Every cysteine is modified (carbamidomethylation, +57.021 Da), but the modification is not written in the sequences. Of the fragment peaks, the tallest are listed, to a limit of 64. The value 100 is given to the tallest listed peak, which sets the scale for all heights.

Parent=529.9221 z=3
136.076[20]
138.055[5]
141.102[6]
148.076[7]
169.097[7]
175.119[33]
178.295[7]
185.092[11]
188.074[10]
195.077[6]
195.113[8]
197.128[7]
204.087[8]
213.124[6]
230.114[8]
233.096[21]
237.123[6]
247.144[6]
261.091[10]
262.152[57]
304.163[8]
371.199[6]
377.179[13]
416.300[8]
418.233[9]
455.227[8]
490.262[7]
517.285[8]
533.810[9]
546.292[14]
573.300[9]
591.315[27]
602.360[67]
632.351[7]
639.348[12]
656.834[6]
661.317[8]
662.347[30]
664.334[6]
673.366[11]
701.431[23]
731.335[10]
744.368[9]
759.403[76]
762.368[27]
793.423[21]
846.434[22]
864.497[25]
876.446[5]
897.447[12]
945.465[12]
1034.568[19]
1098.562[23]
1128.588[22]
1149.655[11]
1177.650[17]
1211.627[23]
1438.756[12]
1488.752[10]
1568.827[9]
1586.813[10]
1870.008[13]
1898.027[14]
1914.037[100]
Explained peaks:
mz,ion
175.119,y1
416.300,y3
602.360,y5
701.431,y6
864.497,y7
1098.562,y9
664.334,y11 2+
261.091,b2
1034.568,y9-CH4SO
233.096,a2
136.076,imm Y
Best hit: METQSM(ox)YVGELKR
Confidence: very high
Modified residues: oxidation on M6; Calculated mass: 1586.7433 Da; Precursor mass error: +0.8 ppm; Share of listed intensity explained: 24%; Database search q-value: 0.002; Protein match: TNF receptor-associated factor 6 (Traf6, P70196); Position in protein: 328-340; Taxon: Mus musculus; Measured neutral mass: 1586.744 Da; Order not fixed by the main ion series: M1-E2, T3-Q4, S5-M6, G9-E10, L11-K12

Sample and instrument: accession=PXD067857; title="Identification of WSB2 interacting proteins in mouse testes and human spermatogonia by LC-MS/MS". Species listed for the study: Homo sapiens and Mus musculus. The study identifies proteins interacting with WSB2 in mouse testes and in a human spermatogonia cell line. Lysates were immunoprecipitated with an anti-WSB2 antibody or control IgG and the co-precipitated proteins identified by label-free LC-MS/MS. Conditions of this sample: material: testis lysate; treatment: anti-WSB2 pull-down. Enzyme: trypsin. Run on Orbitrap Fusion Lumos. Peaks come from MaxQuant's processed lists, in which most multiply charged fragments are given as 1+.